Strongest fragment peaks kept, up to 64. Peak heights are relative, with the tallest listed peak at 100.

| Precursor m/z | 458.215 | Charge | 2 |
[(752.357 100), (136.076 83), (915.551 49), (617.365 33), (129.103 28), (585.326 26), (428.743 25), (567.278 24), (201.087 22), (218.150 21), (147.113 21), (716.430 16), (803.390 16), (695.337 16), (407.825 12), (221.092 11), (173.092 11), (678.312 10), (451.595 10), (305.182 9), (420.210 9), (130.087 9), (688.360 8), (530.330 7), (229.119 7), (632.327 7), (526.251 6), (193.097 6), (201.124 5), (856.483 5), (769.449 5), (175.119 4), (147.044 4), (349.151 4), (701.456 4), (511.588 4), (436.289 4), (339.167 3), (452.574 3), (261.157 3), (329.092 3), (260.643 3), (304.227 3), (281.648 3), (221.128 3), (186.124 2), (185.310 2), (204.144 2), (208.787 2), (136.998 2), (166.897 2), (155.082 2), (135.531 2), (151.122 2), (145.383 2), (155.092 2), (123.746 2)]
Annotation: 147.11 [y(1) +K], 218.15 [y(2) +A], 305.18 [y(3) +S], 420.21 [y(4) +D], 567.28 [y(5) +F], 695.34 [y(6) +Q], 752.36 [y(7) +G], 221.09 [b(2) +YG], 349.15 [b(3) +Q], 129.10 [y(1)-18], 130.09 [y(1)-17], 201.12 [y(2)-17], 678.31 [y(6)-17], 339.17 [y(6)-18(2+)], 193.10 [a(2)], 136.08 [immonium Y]
Best candidate: YGQFDSAK, 99%
PTMs: none
Explained intensity: 52%
Cleavages seen: 7 of 7

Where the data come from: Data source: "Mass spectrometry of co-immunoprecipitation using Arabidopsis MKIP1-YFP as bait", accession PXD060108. Sample: Arabidopsis thaliana. Co-immunoprecipitation with anti-YFP beads coupled to shotgun proteomics was used to identify proteins bound to the plastid protein MKIP1 in Arabidopsis lines expressing MKIP1-YFP, with untransformed wild-type (Col-0) plants as controls. Three independent experiments with multiple replicate plants were analysed separately. The sample: strain: Col-0; extract: anti-YFP co-immunoprecipitate. Digestion protease: trypsin. Spectrometer: Q Exactive. Note that fragments of known charge are reported as if singly charged.